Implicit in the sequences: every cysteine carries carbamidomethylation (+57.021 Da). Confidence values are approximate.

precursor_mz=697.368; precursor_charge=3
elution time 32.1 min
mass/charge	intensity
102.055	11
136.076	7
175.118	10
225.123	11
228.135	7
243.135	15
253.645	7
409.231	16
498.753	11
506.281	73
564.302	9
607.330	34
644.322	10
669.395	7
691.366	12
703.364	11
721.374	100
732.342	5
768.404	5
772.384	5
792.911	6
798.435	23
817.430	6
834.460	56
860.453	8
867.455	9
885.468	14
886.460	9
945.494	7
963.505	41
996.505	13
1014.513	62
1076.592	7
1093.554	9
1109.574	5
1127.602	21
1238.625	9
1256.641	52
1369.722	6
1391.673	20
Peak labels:
mz,ion
175.118,y1+ +R
409.231,y3+ +PH
506.281,y4+ +P
253.645,y4++
607.330,y5+ +T
721.374,y6+ +N
834.460,y7+ +I
963.505,y8+ +E
1076.592,y9+ +I
860.453,y15++
243.135,b2+ +[Acetyl]-SL
669.395,b6+
798.435,b7+ +E
885.468,b8+ +S
1014.513,b9+ +E
1127.602,b10+ +I
564.302,b10++
1256.641,b11+ +E
1369.722,b12+ +I
792.911,b14++ +NT
703.364,y6-H2O+
817.430,y7-NH3+
945.494,y8-H2O+
225.123,b2-H2O+
867.455,b8-H2O+
996.505,b9-H2O+
498.753,b9-H2O++
1109.574,b10-H2O+
1238.625,b11-H2O+
102.055,a1+
691.366,precursor-H2O+++
228.135,internal-IN
Best candidate: [Acetyl]-SLQGKLESEIEINTPPHR
Confidence: almost certain, 99%
Modifications: acetylation on the N-terminus
Chemical formula: C90H148N26O31
Calculated mass: 2089.0804 Da
Share of listed intensity explained: 90%
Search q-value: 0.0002
From protein: MLP-like protein 329 (E5676_scaffold157G00360, A0A5D3C4K5)
Residues: 2-19
Protein's organism: Cucumis melo
Neutral mass: 2089.082 Da

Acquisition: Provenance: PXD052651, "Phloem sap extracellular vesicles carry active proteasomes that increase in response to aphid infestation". Sample source (organism): Cucumis melo var. momordica. Phloem sap EVs purified, processed by automated SP3 on carboxylate magnetic beads, trypsin digested; nanoLC C18 60 min gradient on TripleTOF 6600plus, data-dependent acquisition. Sample conditions: material: phloem sap extracellular vesicles. Proteolysis: trypsin. Measurements were performed with TripleTOF 5600 as the instrument.